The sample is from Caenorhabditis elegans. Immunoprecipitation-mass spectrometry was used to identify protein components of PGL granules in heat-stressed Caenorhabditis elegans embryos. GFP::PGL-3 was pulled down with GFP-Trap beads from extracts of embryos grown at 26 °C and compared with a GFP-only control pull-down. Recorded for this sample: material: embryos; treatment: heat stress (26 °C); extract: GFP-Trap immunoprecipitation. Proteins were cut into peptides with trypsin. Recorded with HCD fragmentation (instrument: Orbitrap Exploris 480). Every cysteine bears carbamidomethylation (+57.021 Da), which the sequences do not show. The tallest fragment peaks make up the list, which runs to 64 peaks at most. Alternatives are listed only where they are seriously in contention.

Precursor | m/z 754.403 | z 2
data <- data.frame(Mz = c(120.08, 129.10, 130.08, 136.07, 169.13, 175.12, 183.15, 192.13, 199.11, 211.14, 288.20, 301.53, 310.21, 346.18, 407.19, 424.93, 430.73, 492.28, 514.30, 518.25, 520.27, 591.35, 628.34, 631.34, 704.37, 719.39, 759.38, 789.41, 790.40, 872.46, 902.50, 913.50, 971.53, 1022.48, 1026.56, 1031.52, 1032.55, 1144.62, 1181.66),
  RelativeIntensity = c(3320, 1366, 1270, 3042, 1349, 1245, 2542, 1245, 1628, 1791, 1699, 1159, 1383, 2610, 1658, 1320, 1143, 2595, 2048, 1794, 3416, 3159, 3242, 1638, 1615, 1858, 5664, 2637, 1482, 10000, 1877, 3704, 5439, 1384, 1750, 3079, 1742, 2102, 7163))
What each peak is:
129.10	y1-H2O
130.08	y1-NH3
136.07	imm Y
346.18	b3-H2O
518.25	y5
631.34	y6
719.39	b6
789.41	y8
902.50	y9
1031.52	y10
1144.62	y11
Candidate peptides:
#1 YSIIELASLENAGK	fairly high, 90%
PTMs: none | Chemical formula: C67H110N16O23 | Bonds covered: 6 of 13 | Source protein: 5' exonuclease Apollo (mrt-1, Q8T3E0) | Position in protein: 520-533 | Species: Caenorhabditis elegans